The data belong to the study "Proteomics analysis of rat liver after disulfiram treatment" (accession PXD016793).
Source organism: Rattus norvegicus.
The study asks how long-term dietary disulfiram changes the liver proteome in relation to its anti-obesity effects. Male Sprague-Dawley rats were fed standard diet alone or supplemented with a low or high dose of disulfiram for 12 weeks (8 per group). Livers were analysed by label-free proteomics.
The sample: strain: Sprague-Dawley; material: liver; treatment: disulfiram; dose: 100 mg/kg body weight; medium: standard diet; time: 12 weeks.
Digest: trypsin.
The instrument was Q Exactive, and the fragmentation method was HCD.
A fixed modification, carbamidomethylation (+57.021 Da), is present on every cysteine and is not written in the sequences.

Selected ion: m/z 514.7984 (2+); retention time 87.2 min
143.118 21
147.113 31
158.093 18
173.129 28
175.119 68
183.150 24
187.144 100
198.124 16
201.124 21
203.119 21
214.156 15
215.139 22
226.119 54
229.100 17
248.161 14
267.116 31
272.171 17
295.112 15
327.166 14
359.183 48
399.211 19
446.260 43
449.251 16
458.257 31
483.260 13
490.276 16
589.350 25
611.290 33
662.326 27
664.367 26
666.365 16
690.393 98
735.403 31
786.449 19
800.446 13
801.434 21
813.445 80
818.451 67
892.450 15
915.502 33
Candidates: {"IPQTVLW[Oxidation]R": "75%", "something else": "25%"}
Fragment annotation:
690.393 y5
175.119 y1
818.451 y6
359.183 y2-H2O
915.502 y7
458.257 y7^2+
589.350 y4
183.150 a2
801.434 y6-NH3
158.093 y1-NH3
449.251 y7-H2O^2+
490.276 y3
327.166 internal PQT
800.446 y6-H2O